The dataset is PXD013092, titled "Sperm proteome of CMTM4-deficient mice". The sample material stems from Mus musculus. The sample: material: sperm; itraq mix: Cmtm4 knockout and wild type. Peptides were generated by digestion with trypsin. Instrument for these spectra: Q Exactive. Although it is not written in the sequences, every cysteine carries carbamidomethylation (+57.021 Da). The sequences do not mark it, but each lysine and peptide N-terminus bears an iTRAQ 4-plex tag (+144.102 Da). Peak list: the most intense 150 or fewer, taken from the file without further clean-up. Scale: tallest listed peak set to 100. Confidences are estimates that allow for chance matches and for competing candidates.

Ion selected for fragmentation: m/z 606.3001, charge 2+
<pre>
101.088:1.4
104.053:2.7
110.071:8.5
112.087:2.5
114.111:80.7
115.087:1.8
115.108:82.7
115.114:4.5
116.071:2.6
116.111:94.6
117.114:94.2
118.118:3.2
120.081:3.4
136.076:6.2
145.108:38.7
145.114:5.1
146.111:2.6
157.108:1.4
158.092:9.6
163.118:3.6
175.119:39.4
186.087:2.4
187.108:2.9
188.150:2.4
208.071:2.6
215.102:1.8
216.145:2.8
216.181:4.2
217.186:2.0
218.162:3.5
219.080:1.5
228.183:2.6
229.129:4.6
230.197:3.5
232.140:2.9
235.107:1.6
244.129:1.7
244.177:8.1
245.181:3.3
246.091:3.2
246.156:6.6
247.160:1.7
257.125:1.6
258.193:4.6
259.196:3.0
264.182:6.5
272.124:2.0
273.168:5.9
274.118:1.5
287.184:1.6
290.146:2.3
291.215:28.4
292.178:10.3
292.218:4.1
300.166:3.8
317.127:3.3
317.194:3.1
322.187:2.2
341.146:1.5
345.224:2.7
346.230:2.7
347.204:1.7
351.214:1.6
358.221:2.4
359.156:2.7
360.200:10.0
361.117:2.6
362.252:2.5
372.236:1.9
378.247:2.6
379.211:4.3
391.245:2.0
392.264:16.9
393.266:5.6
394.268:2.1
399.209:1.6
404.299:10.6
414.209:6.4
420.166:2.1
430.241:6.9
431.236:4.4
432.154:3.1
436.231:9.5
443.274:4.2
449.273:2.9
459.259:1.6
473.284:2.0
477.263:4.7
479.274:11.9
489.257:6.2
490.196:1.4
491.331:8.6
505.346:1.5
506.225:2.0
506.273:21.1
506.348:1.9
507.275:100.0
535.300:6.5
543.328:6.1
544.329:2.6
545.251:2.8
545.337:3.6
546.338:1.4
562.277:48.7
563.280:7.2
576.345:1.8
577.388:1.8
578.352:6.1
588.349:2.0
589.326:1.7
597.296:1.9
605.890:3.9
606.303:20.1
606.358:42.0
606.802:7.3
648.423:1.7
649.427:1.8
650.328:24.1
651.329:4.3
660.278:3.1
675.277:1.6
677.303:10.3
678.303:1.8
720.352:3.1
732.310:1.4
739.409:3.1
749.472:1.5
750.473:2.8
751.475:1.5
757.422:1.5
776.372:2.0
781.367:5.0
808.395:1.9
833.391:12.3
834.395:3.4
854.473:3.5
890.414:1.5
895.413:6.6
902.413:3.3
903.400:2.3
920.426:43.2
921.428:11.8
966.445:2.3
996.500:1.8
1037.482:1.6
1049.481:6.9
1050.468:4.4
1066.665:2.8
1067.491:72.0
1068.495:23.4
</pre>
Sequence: FSGVDMNAAR, secure, 99%
Modified residues: only the fixed ones | Calculated monoisotopic mass: 1210.5886 Da | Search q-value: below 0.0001 | Observed mass: 1210.586 Da
Fragment assignments: {"175.119": "y1", "246.156": "y2", "317.194": "y3", "431.236": "y4", "562.277": "y5", "677.303": "y6", "776.372": "y7", "833.391": "y8", "920.426": "y9", "292.178": "b1", "379.211": "b2", "436.231": "b3", "535.300": "b4", "650.328": "b5", "781.367": "b6", "895.413": "b7", "966.445": "b8", "1037.482": "b9", "157.108": "y1-H2O", "158.092": "y1-NH3", "229.129": "y2-NH3", "300.166": "y3-NH3", "414.209": "y4-NH3", "545.251": "y5-NH3", "660.278": "y6-NH3", "902.413": "y9-H2O", "903.400": "y9-NH3", "264.182": "a1", "351.214": "a2", "597.296": "prec-H2O²⁺", "606.303": "prec²⁺", "244.129": "SGV internal", "257.125": "NAA internal", "272.124": "GVD internal", "317.127": "MNA internal", "359.156": "SGVD internal", "361.117": "DMN internal", "432.154": "DMNA internal", "104.053": "imm(M)", "112.087": "imm(R-NH3)", "120.081": "imm(F)", "145.108": "intact tag", "114.111": "reporter ion", "115.108": "reporter ion", "115.114": "reporter ion", "116.111": "reporter ion", "117.114": "reporter ion", "118.118": "reporter ion+i", "146.111": "intact tag+i", "247.160": "y2+i", "563.280": "y5+i", "606.802": "prec²⁺+i", "651.329": "b5+i", "678.303": "y6+i", "834.395": "y8+i", "921.428": "y9+i"}